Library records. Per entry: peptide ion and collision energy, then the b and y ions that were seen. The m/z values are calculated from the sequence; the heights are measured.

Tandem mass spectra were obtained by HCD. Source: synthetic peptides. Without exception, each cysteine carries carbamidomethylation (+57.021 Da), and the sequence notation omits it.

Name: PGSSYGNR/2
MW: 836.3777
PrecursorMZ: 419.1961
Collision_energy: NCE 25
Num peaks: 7
155.081 28 b2
175.119 12 y1
242.114 8 b3
509.247 8 y4
596.279 15 y5
683.311 43 y6
740.332 100 y7

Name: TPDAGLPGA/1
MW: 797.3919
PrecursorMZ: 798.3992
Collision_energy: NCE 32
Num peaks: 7
199.108 5 b2
244.129 100 y3
314.135 17 b3
357.213 10 y4
385.172 18 b4
442.193 81 b5
555.277 73 b6

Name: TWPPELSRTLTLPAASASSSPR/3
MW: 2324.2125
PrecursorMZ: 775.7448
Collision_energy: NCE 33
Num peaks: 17
175.119 20 y1
272.172 4 y2
288.134 27 b2
359.204 5 y3
446.236 4 y4
465.736 28 y10++
533.268 18 y5
604.305 11 y6
691.337 25 y7
762.374 20 y8
801.434 7 y16++
833.411 20 y9
922.497 13 y18++
930.464 55 y10
971.024 75 y19++
1019.550 100 y20++
1144.596 6 y12

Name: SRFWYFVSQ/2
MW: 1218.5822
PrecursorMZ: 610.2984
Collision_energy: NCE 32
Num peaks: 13
147.076 55 y1
234.108 100 y2
244.140 5 b2
333.177 4 y3
370.679 2 b5++
391.209 3 b3
444.214 1 b6++
480.245 2 y4
577.288 11 b4
740.352 37 b5
887.420 78 b6
986.488 47 b7
1073.520 14 b8

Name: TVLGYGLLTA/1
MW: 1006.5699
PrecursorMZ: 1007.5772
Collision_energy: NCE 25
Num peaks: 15
191.103 4 y2
201.123 6 b2
304.187 7 y3
314.207 4 b3
371.229 18 b4
417.271 4 y4
474.292 8 y5
534.292 21 b5
591.314 34 b6
637.356 16 y6
694.377 24 y7
704.398 100 b7
807.461 51 y8
817.482 71 b8
918.529 44 b9

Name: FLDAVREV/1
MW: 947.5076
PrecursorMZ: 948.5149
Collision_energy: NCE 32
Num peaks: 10
261.160 5 b2
376.187 24 b3
403.230 8 y3
447.224 23 b4
502.298 3 y4
546.292 7 b5
573.336 100 y5
688.362 6 y6
702.393 17 b6
831.436 10 b7

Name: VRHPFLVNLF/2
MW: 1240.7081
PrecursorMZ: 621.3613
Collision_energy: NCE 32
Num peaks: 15
166.086 16 y1
256.177 12 b2
279.170 17 y2
319.182 35 b5++
375.724 58 b6++
393.236 24 b3
425.258 47 b7++
482.280 100 b8++
490.288 2 b4
538.822 20 b9++
637.357 34 b5
750.441 49 b6
849.509 44 b7
963.552 68 b8
1076.636 5 b9

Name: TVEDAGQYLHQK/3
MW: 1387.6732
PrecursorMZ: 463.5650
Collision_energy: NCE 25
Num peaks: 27
138.089 1 y2++
147.113 5 y1
201.123 36 b2
206.619 1 y3++
263.161 1 y4++
275.171 10 y2
330.166 2 b3
344.692 1 y5++
408.722 1 y6++
412.230 19 y3
437.233 10 y7++
445.193 1 b4
472.751 23 y8++
516.230 1 b5
525.314 12 y4
530.265 21 y9++
573.251 1 b6
594.786 100 y10++
644.320 12 y11++
688.378 20 y5
701.310 1 b7
816.436 3 y6
864.373 1 b8
873.458 13 y7
944.495 6 y8
1059.522 3 y9
1188.564 1 y10

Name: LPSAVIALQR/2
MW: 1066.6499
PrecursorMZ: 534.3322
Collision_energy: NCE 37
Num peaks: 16
175.119 14 y1
211.144 12 b2
298.176 6 b3
300.695 1 y5++
303.178 5 y2
369.213 6 b4
416.262 10 y3
468.282 6 b5
477.790 15 y9++
487.299 41 y4
600.383 71 y5
652.403 1 b7
699.451 39 y6
770.488 44 y7
857.520 100 y8
954.573 19 y9

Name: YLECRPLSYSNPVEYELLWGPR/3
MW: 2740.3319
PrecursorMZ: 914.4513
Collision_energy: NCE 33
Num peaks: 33
175.119 8 y1
272.172 13 y2
277.155 15 b2
329.193 50 y3
406.197 7 b3
510.253 3 b8++
515.273 47 y4
591.784 5 b9++
628.357 32 y5
635.300 2 b10++
679.859 9 y11++
692.322 10 b11++
722.329 13 b5
740.848 6 b12++
741.441 36 y6
790.382 2 b13++
819.382 2 b6
854.904 5 b14++
870.483 35 y7
905.444 4 y15++
932.466 11 b7
1019.498 9 b8
1033.547 69 y8
1088.563 3 y18++
1162.589 100 y9
1168.578 4 y19++
1182.561 10 b9
1233.099 7 y20++
1261.658 19 y10
1269.593 16 b10
1358.710 40 y11
1383.636 57 b11
1472.753 3 y12

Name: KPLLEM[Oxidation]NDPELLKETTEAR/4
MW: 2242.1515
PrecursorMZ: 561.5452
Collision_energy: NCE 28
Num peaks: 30
175.119 1 y1
226.155 4 b2
246.156 5 y2
291.186 1 b5++
339.239 5 b3
364.704 3 b6++
375.199 1 y3
417.719 4 y7++
421.726 1 b7++
429.570 25 y11+++
452.323 11 b4
474.261 3 y8++
476.246 4 y4
479.239 12 b8++
530.803 10 y9++
554.938 2 y14+++
577.294 5 y5
581.366 11 b5
595.325 11 y10++
643.851 100 y11++
701.365 8 y12++
706.337 8 y6
728.401 5 b6
758.386 12 y13++
831.904 1 y14++
834.432 6 y7
842.444 4 b7
947.516 4 y8
957.471 8 b8
1060.600 1 y9

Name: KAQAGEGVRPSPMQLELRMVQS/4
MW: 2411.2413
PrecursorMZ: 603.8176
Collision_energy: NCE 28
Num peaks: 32
106.050 19 y1
200.139 2 b2
234.108 11 y2
321.664 1 b7++
328.198 1 b3
333.177 1 y3
361.196 2 b11+++
393.547 4 b12+++
399.235 3 b4
449.249 3 b9++
479.914 4 b14+++
488.268 2 y8++
517.608 2 b15+++
541.291 50 b11++
585.299 4 b6
589.817 4 b12++
620.318 7 y5
642.321 2 b7
650.351 13 b18+++
655.338 74 b13++
694.031 25 b19+++
719.367 62 b14++
727.054 100 b20+++
733.403 22 y6
758.387 2 y13++
769.740 58 b21+++
775.909 13 b15++
840.430 9 b16++
862.445 15 y7
975.529 12 y8
1090.077 2 b20++
1103.588 1 y9

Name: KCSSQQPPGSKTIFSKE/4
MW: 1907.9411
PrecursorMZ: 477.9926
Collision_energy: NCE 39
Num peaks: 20
148.060 100 y1
276.155 35 y2
289.133 14 b2
296.131 12 b5++
363.187 26 y3
376.165 14 b3
457.213 3 b8++
463.197 21 b4
470.261 4 y8++
498.772 6 y9++
510.256 25 y4
545.272 4 b15+++
547.298 40 y10++
591.255 29 b5
595.824 18 y11++
623.340 10 y5
719.314 9 b6
724.388 8 y6
996.536 7 y9
1093.589 8 y10